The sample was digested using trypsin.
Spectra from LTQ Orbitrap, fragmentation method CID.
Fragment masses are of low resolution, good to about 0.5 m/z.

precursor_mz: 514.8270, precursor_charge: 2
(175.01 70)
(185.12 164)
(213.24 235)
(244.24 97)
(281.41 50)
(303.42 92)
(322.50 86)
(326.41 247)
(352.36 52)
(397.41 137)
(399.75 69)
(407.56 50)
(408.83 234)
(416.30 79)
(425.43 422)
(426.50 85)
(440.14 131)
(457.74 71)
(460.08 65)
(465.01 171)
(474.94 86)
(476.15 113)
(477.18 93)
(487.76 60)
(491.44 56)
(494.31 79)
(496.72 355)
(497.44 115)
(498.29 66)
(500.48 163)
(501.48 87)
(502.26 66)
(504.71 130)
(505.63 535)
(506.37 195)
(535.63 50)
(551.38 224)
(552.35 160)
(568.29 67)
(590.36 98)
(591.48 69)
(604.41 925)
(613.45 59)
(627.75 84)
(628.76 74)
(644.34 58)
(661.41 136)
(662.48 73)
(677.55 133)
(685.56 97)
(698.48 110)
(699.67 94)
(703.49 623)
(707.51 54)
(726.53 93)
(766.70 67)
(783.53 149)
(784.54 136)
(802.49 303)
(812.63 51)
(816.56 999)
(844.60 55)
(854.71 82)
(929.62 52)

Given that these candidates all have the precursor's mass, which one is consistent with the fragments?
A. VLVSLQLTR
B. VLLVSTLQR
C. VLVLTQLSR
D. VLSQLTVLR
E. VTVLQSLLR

B (VLLVSTLQR). Ion matches (b and y): 8 for A, 16 for B, 9 for C, 8 for D and 6 for E.

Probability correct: 99%
Labelled peaks:
213.24  b2+
326.41  b3+
352.36  y6++
397.41  a4+
408.83  y7++
416.30  y3+
425.43  b4+
426.50  b4+ isotope
494.31  b5-H2O+
505.63  prec-H2O++
604.41  y5+
613.45  b6+
703.49  y6+
726.53  b7+
816.56  y7+
854.71  b8+
929.62  y8+